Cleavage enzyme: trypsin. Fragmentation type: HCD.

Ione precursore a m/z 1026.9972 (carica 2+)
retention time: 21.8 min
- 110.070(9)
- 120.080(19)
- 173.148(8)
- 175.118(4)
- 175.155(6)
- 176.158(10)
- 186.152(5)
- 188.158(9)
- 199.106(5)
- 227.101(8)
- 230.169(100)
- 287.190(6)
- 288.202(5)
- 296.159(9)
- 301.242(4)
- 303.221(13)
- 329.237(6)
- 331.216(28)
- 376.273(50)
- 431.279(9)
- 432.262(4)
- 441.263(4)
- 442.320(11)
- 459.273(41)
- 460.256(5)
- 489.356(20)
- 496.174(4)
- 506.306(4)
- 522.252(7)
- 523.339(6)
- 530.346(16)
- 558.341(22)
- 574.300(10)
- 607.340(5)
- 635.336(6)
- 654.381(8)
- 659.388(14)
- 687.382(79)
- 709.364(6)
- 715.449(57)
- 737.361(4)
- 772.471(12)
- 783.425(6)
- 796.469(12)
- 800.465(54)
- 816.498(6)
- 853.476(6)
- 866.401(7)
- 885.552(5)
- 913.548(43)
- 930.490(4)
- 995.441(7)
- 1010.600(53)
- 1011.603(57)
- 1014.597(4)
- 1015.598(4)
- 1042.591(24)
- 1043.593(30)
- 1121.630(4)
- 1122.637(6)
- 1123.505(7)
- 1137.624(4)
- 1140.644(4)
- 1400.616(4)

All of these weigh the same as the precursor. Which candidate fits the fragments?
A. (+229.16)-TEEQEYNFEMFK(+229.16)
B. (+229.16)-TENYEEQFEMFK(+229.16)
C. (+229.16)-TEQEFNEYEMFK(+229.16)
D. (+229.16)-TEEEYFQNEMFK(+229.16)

B
Ion types: b and y; matched: 8 for A, 12 for B, 6 for C and 6 for D.

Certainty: high, 99%
Fragment assignments: Imm-F (120.08), tag ion (230.17), a1 (303.22), b1 (331.22), y1 (376.27), a2 (432.26), b2 (460.26), y2 (523.34), b3 (574.30), y3 (654.38), a4 (709.36), b4 (737.36), y4 (783.43), b5 (866.40), y5 (930.49), b6 (995.44), b7 (1123.51)